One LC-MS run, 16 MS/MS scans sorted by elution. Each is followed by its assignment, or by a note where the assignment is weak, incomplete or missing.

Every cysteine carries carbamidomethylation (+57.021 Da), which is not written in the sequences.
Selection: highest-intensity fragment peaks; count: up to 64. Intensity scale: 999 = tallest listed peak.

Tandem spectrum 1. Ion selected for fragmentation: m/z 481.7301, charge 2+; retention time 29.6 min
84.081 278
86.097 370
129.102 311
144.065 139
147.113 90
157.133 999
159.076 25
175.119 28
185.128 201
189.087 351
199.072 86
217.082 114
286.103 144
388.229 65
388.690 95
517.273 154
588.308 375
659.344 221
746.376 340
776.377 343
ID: DTSAAEVNR, 99%
Modified residues: none | Formula: C37H63N13O17 | Cleavages seen: 6 of 8 | Source protein: Erythrose-4-phosphate dehydrogenase (epd, Q88D63) | Protein's organism: Pseudomonas putida
Annotated peaks: y(1)+ = 175.119, a(2)+ = 189.087, b(2)-H2O+ = 199.072, b(2)+ = 217.082, b(3)-H2O+ = 286.103, y(3)+ = 388.229, y(4)+ = 517.273, y(5)+ = 588.308, y(6)+ = 659.344, y(7)+ = 746.376

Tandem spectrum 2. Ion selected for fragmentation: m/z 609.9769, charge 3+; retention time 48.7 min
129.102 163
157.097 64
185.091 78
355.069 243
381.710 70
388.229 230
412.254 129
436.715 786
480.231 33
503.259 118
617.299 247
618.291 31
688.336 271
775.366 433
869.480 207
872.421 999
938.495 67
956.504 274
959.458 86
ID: KPSVPTTSASPSANDAAAR, 99%
Modified residues: none | Formula: C75H126N24O29 | Cleavages seen: 9 of 18 | Source protein: Protein HflK (hflK, Q88DD5) | Protein's organism: Pseudomonas putida
Annotated peaks: b(3)++ = 157.097, PS internal = 185.091, y(4)+ = 388.229, b(4)+ = 412.254, y(9)++ = 436.715, y(10)++ = 480.231, y(5)+ = 503.259, y(6)+ = 617.299, y(7)+ = 688.336, y(8)+ = 775.366, b(9)+ = 869.480, y(9)+ = 872.421, b(10)-H2O+ = 938.495, b(10)+ = 956.504, y(10)+ = 959.458

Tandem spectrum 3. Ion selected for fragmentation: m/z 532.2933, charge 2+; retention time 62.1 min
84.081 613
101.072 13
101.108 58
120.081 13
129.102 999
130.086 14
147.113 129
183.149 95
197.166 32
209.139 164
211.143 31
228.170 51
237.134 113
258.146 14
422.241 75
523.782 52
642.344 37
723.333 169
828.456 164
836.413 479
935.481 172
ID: KVLGEDFQK, 99%
Modified residues: none | Formula: C48H78N12O15 | Cleavages seen: 5 of 8 | Source protein: Mannose/glucose ABC transporter, glucose-binding periplasmic protein (gtsA, Q88P38) | Protein's organism: Pseudomonas putida
Annotated peaks: immonium K-NH3 = 84.081, immonium Q = 101.072, a(1)+ = 101.108, immonium F = 120.081, y(1)-H2O+ = 129.102, y(1)-NH3+ = 130.086, y(1)+ = 147.113, b(2)-NH3+ = 211.143, b(2)+ = 228.170, y(2)-NH3+ = 258.146, y(3)+ = 422.241, parent-NH3++ = 523.782, b(6)+ = 642.344, y(6)+ = 723.333, y(7)+ = 836.413, y(8)+ = 935.481

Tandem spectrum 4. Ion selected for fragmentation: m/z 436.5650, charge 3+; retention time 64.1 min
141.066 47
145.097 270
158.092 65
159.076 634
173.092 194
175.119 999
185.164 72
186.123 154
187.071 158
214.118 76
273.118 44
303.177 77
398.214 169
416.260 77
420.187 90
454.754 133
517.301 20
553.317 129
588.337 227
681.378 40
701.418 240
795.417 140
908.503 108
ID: DANVINQHIQR, 99%
Modified residues: none | Formula: C54H90N20O18 | Cleavages seen: 8 of 10 | Source protein: Large ribosomal subunit protein uL15 (rplO, Q88QL6) | Protein's organism: Pseudomonas putida
Annotated peaks: y(1)-NH3+ = 158.092, a(2)+ = 159.076, y(1)+ = 175.119, NV-CO internal = 186.123, b(2)+ = 187.071, NV internal = 214.118, a(3)+ = 273.118, y(2)+ = 303.177, y(6)++ = 398.214, y(3)+ = 416.260, y(7)++ = 454.754, y(4)+ = 553.317, y(5)+ = 681.378, y(6)+ = 795.417, y(7)+ = 908.503

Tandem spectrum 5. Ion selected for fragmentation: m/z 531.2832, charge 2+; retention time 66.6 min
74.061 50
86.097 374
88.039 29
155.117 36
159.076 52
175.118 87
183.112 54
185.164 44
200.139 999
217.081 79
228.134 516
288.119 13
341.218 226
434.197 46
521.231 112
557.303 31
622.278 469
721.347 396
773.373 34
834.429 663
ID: NILVTSGSDR, 99%
Modified residues: none | Formula: C43H76N14O17 | Cleavages seen: 6 of 9 | Source protein: Tol-Pal system protein TolB (tolB, P0A173) | Protein's organism: Pseudomonas putida
Annotated peaks: immonium T = 74.061, immonium L/I = 86.097, immonium D = 88.039, y(1)+ = 175.118, a(2)+ = 200.139, b(2)+ = 228.134, b(3)+ = 341.218, y(4)+ = 434.197, y(5)+ = 521.231, y(6)+ = 622.278, y(7)+ = 721.347, y(8)+ = 834.429

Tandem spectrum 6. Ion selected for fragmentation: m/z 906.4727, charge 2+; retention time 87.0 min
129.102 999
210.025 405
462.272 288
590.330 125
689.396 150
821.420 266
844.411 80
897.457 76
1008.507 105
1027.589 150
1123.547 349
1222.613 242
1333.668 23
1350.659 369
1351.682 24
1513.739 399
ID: GLKYQVDQTETSTTLK, 90%
Modified residues: none | Formula: C78H130N20O29 | Cleavages seen: 7 of 15 | Source protein: Uricase/urate oxidase (puuD, Q88IA0) | Protein's organism: Pseudomonas putida
Annotated peaks: y(1)-H2O+ = 129.102, b(4)+ = 462.272, b(5)+ = 590.330, b(6)+ = 689.396, y(14)++ = 821.420, parent-H2O++ = 897.457, y(9)+ = 1008.507, y(10)+ = 1123.547, y(11)+ = 1222.613, y(12)-NH3+ = 1333.668, b(12)+ = 1350.659, y(13)+ = 1513.739

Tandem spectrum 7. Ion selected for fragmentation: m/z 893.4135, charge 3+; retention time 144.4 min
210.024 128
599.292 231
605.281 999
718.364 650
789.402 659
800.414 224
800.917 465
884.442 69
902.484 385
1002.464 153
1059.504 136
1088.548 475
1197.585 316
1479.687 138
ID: VQRGDIM(+15.99)ADGPSTDMGELALGQNMR, 80%; alternatively VQRGDIMADGPSTDM(+15.99)GELALGQNMR, 5%
Same sequence; the site is what is uncertain.
Source protein: DNA-directed RNA polymerase subunit beta (rpoB, Q88QP2) | Protein's organism: Pseudomonas putida
Annotated peaks (best match): y(5)+ = 605.281, y(6)+ = 718.364, y(7)+ = 789.402, y(8)+ = 902.484, b(9)+ = 1002.464, y(10)+ = 1088.548

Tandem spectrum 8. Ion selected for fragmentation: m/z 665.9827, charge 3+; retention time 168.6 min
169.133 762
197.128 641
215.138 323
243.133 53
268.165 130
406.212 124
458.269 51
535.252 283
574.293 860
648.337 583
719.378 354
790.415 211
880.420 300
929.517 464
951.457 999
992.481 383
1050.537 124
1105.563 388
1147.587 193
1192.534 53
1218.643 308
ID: ELSFNNVADTDAALECVK, 90%
Modified residues: only the fixed ones | Formula: C84H134N22O32S | Cleavages seen: 7 of 17 | Source protein: Bifunctional purine biosynthesis protein PurH (purH, Q88DK3) | Protein's organism: Pseudomonas putida
Annotated peaks: a(2)+ = 215.138, b(2)+ = 243.133, y(3)+ = 406.212, y(4)+ = 535.252, y(5)+ = 648.337, y(6)+ = 719.378, y(7)+ = 790.415, y(11)+ = 1192.534

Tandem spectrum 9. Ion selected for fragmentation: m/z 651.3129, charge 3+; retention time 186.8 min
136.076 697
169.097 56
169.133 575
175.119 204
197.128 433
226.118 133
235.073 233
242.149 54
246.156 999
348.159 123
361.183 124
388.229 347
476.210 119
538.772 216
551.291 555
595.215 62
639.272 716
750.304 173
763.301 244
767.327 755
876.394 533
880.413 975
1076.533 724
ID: YGDQMPALPVLQYDDAR, 99%
Modified residues: none | Formula: C86H130N22O28S | Cleavages seen: 10 of 16 | Source protein: Outer-membrane porin D (oprQ, Q88R66) | Protein's organism: Pseudomonas putida
Annotated peaks: immonium Y = 136.076, PA internal = 169.097, PV-CO internal = 169.133, y(1)+ = 175.119, PV internal = 197.128, LQ internal = 242.149, y(2)+ = 246.156, y(3)+ = 361.183, y(4)+ = 476.210, y(9)++ = 538.772, b(5)+ = 595.215, y(5)+ = 639.272, y(6)-NH3+ = 750.304, b(7)+ = 763.301, y(6)+ = 767.327, b(8)+ = 876.394, y(7)+ = 880.413, y(9)+ = 1076.533

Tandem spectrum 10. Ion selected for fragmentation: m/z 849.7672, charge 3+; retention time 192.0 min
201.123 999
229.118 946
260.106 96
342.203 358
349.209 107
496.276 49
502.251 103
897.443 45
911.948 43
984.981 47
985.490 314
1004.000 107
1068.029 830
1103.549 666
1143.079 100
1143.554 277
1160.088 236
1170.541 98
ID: DILAGALRLPNDQTGDCQLFTTK, 90%
Modified residues: only the fixed ones | Formula: C109H179N31O37S | Cleavages seen: 8 of 22 | Source protein: D-amino acid dehydrogenase 2 (dadA2, Q88CB1) | Protein's organism: Pseudomonas putida
Annotated peaks: a(2)+ = 201.123, b(2)+ = 229.118, b(3)+ = 342.203, y(3)+ = 349.209, y(4)+ = 496.276, y(7)+ = 897.443, y(17)++ = 1004.000, y(19)++ = 1068.029, y(20)++ = 1103.549, y(21)++ = 1160.088, y(10)+ = 1170.541

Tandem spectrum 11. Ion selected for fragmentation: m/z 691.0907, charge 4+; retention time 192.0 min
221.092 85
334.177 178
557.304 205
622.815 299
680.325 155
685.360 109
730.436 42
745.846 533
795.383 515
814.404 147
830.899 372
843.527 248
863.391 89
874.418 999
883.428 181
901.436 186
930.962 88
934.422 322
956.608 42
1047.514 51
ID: SREALQESLSAVMDNEADELELRR, 90%
Modified residues: none | Formula: C112H189N35O44S | Cleavages seen: 10 of 23 | Source protein: Sigma factor AlgU negative regulatory protein (mucA, Q88MZ0) | Protein's organism: Pseudomonas putida
Annotated peaks: b(6)-H2O++ = 334.177, b(5)+ = 557.304, y(10)++ = 622.815, y(11)++ = 680.325, b(6)+ = 685.360, y(12)++ = 745.846, y(13)++ = 795.383, b(7)+ = 814.404, y(14)++ = 830.899, y(15)++ = 874.418, b(8)-H2O+ = 883.428, b(8)+ = 901.436, y(16)++ = 930.962

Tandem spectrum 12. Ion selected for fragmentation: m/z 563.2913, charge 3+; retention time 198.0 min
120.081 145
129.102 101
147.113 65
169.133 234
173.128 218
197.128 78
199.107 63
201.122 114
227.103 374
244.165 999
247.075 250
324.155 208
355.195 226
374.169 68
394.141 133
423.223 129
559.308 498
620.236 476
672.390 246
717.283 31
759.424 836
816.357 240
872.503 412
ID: MDFPEPVISLSVEPK, 99%
Modified residues: none | Formula: C77H122N16O24S | Cleavages seen: 10 of 14 | Source protein: Elongation factor G 1 (fusA, Q88QN8) | Protein's organism: Pseudomonas putida
Annotated peaks: immonium F = 120.081, y(1)-H2O+ = 129.102, y(1)+ = 147.113, PV-CO internal = 169.133, IS-CO internal = 173.128, PV internal = 197.128, PE-CO internal = 199.107, IS internal = 201.122, PE internal = 227.103, y(2)+ = 244.165, b(2)+ = 247.075, PEP internal = 324.155, y(3)-H2O+ = 355.195, FPE internal = 374.169, b(3)+ = 394.141, PEPV internal = 423.223, y(5)+ = 559.308, b(5)+ = 620.236, y(6)+ = 672.390, b(6)+ = 717.283, y(7)+ = 759.424, b(7)+ = 816.357, y(8)+ = 872.503

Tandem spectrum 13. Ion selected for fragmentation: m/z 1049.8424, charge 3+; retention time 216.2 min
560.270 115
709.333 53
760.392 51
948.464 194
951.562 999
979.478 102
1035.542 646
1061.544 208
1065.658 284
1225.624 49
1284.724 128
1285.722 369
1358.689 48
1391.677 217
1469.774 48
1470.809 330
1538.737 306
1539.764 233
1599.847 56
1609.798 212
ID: DSFGLKEANVVGGTYAFTDNLSTSLYYSK, 90%
Modified residues: none | Formula: C142H211N33O48 | Cleavages seen: 7 of 28 | Source protein: Basic-amino-acid specific porin OprD (oprD, Q88NK1) | Protein's organism: Pseudomonas putida
Annotated peaks: y(4)+ = 560.270, y(6)+ = 760.392, y(8)+ = 948.464, b(10)+ = 1061.544, b(14)-NH3+ = 1358.689, y(12)+ = 1391.677, b(15)+ = 1538.737, b(16)+ = 1609.798

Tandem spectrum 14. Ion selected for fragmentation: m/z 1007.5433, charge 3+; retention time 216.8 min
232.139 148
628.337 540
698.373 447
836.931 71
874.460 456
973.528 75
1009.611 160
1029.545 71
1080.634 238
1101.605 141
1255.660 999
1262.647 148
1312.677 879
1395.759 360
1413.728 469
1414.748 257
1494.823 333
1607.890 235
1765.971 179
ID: VLIEGDRLLAGEEVLTGPGGAVTLELADGR, 90%
Modified residues: none | Formula: C131H222N36O45 | Cleavages seen: 11 of 29 | Source protein: Surface adhesion protein (PP_0168, Q88RG2) | Protein's organism: Pseudomonas putida
Annotated peaks: y(2)+ = 232.139, y(13)++ = 628.337, b(13)++ = 698.373, y(8)+ = 874.460, y(9)+ = 973.528, b(9)+ = 1009.611, b(10)+ = 1080.634, y(11)+ = 1101.605, y(13)+ = 1255.660, y(14)+ = 1312.677, b(13)+ = 1395.759, y(15)+ = 1413.728, b(29)-H2O++ = 1414.748, b(14)+ = 1494.823, b(15)+ = 1607.890, b(17)+ = 1765.971

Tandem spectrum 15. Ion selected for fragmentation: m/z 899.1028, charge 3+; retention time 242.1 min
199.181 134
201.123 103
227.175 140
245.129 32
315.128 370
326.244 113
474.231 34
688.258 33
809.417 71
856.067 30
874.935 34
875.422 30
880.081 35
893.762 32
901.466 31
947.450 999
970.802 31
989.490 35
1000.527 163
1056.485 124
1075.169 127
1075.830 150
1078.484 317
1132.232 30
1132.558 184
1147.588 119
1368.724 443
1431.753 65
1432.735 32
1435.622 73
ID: SLATGKDLDVFLGNWMPTMENDIK, 90%
Modified residues: none | Formula: C119H187N29O38S2 | Cleavages seen: 8 of 23 | Source protein: Choline / betaine / carnitine ABC transporter-substrate binding protein (cbcX, Q88R38) | Protein's organism: Pseudomonas putida
Annotated peaks: b(2)+ = 201.123, y(8)++ = 474.231, PTMEND internal = 688.258, b(15)++ = 809.417, b(16)++ = 874.935, b(9)+ = 901.466, y(8)+ = 947.450, b(10)+ = 1000.527, y(9)+ = 1078.484, b(11)+ = 1147.588, b(14)+ = 1431.753, y(12)+ = 1435.622

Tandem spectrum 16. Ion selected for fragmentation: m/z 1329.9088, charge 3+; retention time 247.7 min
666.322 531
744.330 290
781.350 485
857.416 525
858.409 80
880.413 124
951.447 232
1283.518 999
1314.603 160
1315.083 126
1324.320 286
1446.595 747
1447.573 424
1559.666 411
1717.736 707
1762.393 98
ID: GGEQGAMLIGWSGDNGDPDNWLGTLYGCDAVDGNNFSK, 90%
Modified residues: only the fixed ones | Formula: C170H247N47O61S2 | Cleavages seen: 11 of 37 | Source protein: Dipeptide ABC transporter-periplasmic binding protein (dppA-III, Q88PG5) | Protein's organism: Pseudomonas putida
Annotated peaks: y(6)+ = 666.322, b(8)+ = 744.330, y(7)+ = 781.350, b(9)+ = 857.416, y(8)+ = 880.413, y(9)+ = 951.447, y(12)+ = 1283.518, y(24)++ = 1315.083, y(13)+ = 1446.595, y(14)+ = 1559.666, y(16)+ = 1717.736

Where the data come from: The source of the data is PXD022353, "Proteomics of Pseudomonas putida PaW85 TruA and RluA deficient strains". Biological source: Pseudomonas putida KT2440. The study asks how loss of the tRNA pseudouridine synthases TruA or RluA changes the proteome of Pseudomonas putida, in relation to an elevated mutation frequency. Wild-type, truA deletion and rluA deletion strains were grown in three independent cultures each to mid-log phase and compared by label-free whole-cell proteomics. The sample: strain: PaW85 (KT2440 isogenic); material: whole cells; genotype: rluA deletion; medium: M9 glucose + casamino acids; time: mid-log phase. Enzyme: trypsin. For these measurements the instrument was LTQ Orbitrap XL.